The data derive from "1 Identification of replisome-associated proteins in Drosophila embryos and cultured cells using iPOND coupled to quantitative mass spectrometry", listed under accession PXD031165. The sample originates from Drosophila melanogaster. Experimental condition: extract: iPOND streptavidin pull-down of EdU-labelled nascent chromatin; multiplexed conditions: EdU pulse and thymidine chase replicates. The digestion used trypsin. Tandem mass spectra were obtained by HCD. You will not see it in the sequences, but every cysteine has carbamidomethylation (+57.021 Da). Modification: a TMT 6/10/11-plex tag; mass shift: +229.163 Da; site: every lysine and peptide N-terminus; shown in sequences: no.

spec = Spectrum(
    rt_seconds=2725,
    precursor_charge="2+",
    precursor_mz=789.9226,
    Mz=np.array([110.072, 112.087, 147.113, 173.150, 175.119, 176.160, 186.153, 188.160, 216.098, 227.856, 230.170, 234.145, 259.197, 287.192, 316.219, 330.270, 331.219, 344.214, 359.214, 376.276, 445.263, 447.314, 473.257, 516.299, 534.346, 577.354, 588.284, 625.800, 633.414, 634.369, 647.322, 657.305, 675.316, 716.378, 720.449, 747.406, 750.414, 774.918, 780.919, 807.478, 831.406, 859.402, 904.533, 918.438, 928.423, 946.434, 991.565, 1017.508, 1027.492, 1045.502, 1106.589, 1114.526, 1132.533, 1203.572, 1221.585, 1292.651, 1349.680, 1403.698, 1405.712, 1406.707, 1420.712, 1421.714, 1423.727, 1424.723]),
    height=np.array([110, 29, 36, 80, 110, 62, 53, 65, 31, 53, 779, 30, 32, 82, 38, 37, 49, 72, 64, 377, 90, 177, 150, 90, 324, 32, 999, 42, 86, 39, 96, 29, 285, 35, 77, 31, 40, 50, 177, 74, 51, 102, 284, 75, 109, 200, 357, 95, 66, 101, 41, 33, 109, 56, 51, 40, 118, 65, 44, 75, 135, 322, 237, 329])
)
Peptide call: GGEDSPSSVSAK [0.99]
Modifications: only the fixed ones
Mass error: +0.2 ppm
Intensity explained: 69%
Bonds covered: 11 of 11
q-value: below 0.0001
Measured neutral mass: 1577.831 Da
Residues whose order the peaks leave open: none
Peak identities: 376.276 -> y1, 447.314 -> y2, 534.346 -> y3, 633.414 -> y4, 720.449 -> y5, 807.478 -> y6, 904.533 -> y7, 991.565 -> y8, 1106.589 -> y9, 1292.651 -> y11, 287.192 -> b1, 344.214 -> b2, 473.257 -> b3, 588.284 -> b4, 675.316 -> b5, 859.402 -> b7, 946.434 -> b8, 1045.502 -> b9, 1132.533 -> b10, 1203.572 -> b11, 657.305 -> b5-H2O, 928.423 -> b8-H2O, 1027.492 -> b9-H2O, 1114.526 -> b10-H2O, 259.197 -> a1, 316.219 -> a2, 445.263 -> a3, 647.322 -> a5, 831.406 -> a7, 918.438 -> a8, 1017.508 -> a9, 780.919 -> precursor-H2O++, 230.170 -> tag ion